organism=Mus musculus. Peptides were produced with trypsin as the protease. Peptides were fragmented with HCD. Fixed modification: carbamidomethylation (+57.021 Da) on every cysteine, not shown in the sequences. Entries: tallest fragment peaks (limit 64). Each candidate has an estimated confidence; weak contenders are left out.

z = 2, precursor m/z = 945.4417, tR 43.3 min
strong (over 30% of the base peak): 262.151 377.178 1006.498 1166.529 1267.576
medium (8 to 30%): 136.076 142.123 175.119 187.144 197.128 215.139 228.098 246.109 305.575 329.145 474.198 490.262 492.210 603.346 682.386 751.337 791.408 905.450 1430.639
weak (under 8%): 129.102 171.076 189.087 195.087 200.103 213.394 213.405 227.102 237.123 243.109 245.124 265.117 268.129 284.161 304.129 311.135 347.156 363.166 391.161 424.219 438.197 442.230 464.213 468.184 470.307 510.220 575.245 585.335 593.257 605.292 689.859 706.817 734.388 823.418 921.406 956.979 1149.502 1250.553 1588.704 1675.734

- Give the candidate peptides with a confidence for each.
  * ITSGTYTCTNGMLLDSR | 99%

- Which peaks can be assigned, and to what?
  - 175.12: y1
- 262.15: y2
- 377.18: y3
- 490.26: y4
- 603.35: y5
- 734.39: y6
- 791.41: y7
- 905.45: y8
- 1006.50: y9
- 1166.53: y10
- 1267.58: y11
- 1430.64: y12
- 1588.70: y14
- 1675.73: y15
- 215.14: b2
- 245.12: y2-17
- 585.34: y5-18
- 1149.50: y10-17
- 1250.55: y11-17
- 706.82: y12-18^2
- 197.13: b2-18
- 284.16: b3-18
- 442.23: b5-18
- 605.29: b6-18
- 187.14: a2
- 171.08: TS-18 internal
- 189.09: TS internal
- 228.10: TSG-18 internal
- 237.12: TY-28 internal
- 246.11: TSG internal
- 265.12: TY internal
- 347.16: TSGT internal
- 136.08: Imm-Y